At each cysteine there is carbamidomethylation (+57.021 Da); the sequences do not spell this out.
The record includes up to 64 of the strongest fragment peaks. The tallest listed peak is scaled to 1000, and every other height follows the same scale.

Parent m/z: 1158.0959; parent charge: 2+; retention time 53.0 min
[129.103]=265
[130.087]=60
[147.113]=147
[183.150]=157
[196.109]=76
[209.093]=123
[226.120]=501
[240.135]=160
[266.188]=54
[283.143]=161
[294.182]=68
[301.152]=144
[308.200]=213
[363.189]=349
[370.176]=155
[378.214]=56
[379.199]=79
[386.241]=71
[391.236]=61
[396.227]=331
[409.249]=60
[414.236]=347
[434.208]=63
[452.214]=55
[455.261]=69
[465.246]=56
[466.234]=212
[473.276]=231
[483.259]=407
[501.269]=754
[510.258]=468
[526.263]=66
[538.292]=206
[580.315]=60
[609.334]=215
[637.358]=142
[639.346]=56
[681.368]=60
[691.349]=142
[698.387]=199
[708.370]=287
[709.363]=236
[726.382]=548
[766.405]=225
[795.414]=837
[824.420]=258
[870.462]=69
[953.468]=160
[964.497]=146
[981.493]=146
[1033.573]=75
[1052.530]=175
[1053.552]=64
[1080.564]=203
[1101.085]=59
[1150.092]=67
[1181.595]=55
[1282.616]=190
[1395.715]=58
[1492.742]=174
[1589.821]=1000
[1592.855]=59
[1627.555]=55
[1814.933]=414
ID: DKGSLPQPPITEVESQVFSEK [99%]
Modified residues: none; Theoretical neutral mass: 2314.1693 Da; Intensity explained: 74%; Cleavages seen: 14 of 20; Source protein: Zinc finger protein 232 (ZNF232, Q9UNY5); Protein positions: 228-248; Species: Homo sapiens
Peak labels: y1-H2O (129.103), y1-NH3 (130.087), y1 (147.113), b2-H2O (226.120), b3-H2O (283.143), b3 (301.152), int(PPI) (308.200), y3 (363.189), b4-H2O (370.176), int(KGSL) (386.241), int(PPIT) (409.249), a5 (473.276), b5-H2O (483.259), b5 (501.269), y4 (510.258), int(PPITE) (538.292), b6-H2O (580.315), y5 (609.334), int(PPITEV) (637.358), a7 (698.387), b7-H2O (708.370), b7-NH3 (709.363), b7 (726.382), y14^2+ (795.414), y7 (824.420), y8 (953.468), y17^2+ (964.497), b10 (1033.573), y9 (1052.530), y11 (1282.616), y12 (1395.715), y13 (1492.742), y14 (1589.821), y16 (1814.933)

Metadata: Sampled organism(s): Homo sapiens. The protease used was trypsin. Dissociation method: HCD.